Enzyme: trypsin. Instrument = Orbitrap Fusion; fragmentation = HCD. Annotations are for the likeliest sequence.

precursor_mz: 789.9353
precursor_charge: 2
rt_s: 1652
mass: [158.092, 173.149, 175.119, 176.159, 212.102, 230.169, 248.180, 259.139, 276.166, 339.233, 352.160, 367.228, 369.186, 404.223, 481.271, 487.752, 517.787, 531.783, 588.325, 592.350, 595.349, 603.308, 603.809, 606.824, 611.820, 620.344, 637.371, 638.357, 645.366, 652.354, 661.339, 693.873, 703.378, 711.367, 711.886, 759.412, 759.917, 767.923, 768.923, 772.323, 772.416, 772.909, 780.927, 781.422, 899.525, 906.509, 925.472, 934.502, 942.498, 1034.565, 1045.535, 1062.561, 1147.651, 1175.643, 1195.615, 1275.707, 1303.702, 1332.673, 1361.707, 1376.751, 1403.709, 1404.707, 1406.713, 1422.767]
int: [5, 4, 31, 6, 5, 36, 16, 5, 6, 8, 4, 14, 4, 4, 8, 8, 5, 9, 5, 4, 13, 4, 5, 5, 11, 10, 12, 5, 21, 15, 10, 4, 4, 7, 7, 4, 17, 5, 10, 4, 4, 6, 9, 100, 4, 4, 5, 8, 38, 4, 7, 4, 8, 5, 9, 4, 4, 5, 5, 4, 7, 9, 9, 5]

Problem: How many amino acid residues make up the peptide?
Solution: 12 residues long.

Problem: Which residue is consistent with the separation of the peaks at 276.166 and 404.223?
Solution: The match is glutamine (Q): gap 128.057, residue mass 128.059.

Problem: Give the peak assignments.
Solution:
y1 +R 175.119
y2 +T 276.166
y3 +Q 404.223
y6 +GAL 645.366
y9 +PAE 942.498
y11^2 +NR 606.824
b1 +[TMT6plex]-H 367.228
b2 +N 481.271
b3 +R 637.371
b6 +PAE 934.502
b8 +GA 1062.561
b8^2 531.783
b9 +L 1175.643
b9^2 588.325
b10 +Q 1303.702
b10^2 652.354
y1-NH3 158.092
y2-NH3 259.139
y9-NH3 925.472
y11-NH3 1195.615
b3-NH3 620.344
b7-NH3^2 487.752
b8-NH3 1045.535
b11-H2O^2 693.873
a1 339.233
a6 906.509
a8 1034.565
a9 1147.651
a10 1275.707
precursor-H2O^2 780.927
precursor-NH3^2 781.422
cleaved tag 230.169

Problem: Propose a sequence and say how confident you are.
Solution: [TMT6plex]-HNRPAEGALQTR
ID confidence: 99%

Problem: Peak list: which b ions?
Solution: b1, b2, b3, b6, b8, b9 and b10.

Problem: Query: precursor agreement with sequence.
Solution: The calculated m/z is 789.9367, so the error is -1.8 ppm.

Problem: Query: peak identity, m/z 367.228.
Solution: That peak, m/z 367.228, is b1: the first residue (H), charge 1+.